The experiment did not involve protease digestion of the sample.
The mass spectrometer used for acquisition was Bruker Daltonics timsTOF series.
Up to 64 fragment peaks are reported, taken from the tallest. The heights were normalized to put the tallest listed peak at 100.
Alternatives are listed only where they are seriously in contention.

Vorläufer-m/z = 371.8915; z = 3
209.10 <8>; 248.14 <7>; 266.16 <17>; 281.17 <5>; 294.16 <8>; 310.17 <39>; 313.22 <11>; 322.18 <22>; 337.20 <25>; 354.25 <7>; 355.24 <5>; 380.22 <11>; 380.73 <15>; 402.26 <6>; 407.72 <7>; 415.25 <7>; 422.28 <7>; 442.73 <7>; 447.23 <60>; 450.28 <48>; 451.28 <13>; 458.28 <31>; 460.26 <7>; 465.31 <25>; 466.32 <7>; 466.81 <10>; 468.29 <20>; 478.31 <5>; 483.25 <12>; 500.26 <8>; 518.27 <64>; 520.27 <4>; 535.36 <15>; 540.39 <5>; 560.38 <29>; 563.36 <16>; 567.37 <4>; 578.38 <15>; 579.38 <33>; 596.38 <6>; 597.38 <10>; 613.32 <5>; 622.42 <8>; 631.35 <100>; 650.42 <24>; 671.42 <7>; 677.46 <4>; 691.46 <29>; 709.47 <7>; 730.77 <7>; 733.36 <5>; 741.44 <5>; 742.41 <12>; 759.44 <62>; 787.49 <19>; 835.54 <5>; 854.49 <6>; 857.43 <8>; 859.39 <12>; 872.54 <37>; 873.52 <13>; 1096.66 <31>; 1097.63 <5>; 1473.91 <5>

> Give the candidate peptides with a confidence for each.
1) QLLKLAHKY | 99%

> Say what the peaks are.
y5	631.35
y4	518.27
y6	759.44
y3	447.23
int. KLAH	450.28
y2	310.17
y7	872.54
b5-NH3	579.38
b8-NH3(2+)	458.28
b4-H2O	465.31
int. AHK	337.20
b6-NH3	650.42
int. LAH	322.18
b7-NH3	787.49
int. HK	266.16
y6-NH3	742.41
y6(2+)	380.22
int. KLA	313.22
b8(2+)	466.81
int. AH	209.10
y4-H2O	500.26
b4-H2O 13C	466.32
b3	355.24